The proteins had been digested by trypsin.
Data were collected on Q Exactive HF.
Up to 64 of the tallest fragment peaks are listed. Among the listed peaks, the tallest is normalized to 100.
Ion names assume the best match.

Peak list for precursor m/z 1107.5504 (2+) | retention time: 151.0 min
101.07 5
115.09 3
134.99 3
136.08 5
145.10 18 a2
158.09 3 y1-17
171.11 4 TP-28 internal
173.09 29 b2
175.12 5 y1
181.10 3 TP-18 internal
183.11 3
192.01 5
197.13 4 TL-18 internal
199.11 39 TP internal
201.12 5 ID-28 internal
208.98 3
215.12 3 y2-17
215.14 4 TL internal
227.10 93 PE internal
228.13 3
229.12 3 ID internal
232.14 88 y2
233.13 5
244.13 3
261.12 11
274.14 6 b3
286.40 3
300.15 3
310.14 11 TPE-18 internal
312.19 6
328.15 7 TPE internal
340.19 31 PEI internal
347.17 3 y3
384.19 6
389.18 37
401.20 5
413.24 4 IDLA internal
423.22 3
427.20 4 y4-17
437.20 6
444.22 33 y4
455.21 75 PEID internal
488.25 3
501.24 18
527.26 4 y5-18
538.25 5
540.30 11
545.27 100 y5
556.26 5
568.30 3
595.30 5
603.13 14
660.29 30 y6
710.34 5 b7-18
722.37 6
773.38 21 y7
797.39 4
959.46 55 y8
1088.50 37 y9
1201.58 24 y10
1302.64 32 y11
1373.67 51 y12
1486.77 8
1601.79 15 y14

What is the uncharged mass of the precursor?
Using (m/z − 1.00728) × 2, the mass is 2213.086 Da.

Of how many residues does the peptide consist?
Length: 20 residues.

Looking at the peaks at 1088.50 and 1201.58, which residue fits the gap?
Gap: 113.08 | Match: leucine or isoleucine (L/I) | Residue mass: 113.08

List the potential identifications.
TATPEIDLATLEWIDTPDGR (0.99)

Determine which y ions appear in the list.
y1, y2, y3, y4, y5, y6, y7, y8, y9, y10, y11, y12 and y14.

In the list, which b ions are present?
b2 and b3.